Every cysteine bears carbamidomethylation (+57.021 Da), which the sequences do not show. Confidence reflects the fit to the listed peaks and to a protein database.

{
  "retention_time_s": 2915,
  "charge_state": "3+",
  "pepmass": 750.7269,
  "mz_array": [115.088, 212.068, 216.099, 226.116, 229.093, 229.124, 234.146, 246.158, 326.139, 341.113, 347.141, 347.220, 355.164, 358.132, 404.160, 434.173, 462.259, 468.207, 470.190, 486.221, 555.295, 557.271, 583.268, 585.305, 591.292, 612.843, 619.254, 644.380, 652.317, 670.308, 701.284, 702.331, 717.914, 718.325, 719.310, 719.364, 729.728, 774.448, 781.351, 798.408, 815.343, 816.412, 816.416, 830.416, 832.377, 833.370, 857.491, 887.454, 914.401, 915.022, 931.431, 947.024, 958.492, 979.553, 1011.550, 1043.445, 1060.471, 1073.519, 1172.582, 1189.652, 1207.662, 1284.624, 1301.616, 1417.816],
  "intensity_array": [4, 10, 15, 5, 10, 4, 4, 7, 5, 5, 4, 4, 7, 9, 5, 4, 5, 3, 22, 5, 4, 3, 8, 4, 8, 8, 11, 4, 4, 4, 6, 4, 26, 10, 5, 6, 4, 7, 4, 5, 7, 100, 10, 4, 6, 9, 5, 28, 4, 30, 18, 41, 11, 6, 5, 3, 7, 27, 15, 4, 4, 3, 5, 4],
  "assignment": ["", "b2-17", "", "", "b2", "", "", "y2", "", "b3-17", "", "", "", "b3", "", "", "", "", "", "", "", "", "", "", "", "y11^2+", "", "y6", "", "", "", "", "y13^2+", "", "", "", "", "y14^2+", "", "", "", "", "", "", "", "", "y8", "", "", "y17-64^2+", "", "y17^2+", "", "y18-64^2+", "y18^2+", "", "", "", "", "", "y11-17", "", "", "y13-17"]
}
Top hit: NNEPTM(ox)IPIPNRNVVIGEAR (90%)
Mods: oxidation on M6 | Calculated monoisotopic mass: 2249.1586 Da | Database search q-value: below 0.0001 | Stretches of unproven order: P4-M6, P8-I9, P10-R12, N13-V14, V15-E18, A19-R20

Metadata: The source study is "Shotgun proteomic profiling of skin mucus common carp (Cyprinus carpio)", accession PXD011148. The biological material was derived from Cyprinus carpio. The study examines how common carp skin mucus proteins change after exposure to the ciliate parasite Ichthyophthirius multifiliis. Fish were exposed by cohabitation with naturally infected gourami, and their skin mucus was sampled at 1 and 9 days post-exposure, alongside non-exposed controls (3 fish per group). Sample conditions: material: skin mucus; treatment: Ichthyophthirius multifiliis exposure by cohabitation; time: 1 day post-exposure; group: exposed 1 day. Protease for the digest: trypsin. MS instrument: TripleTOF 5600.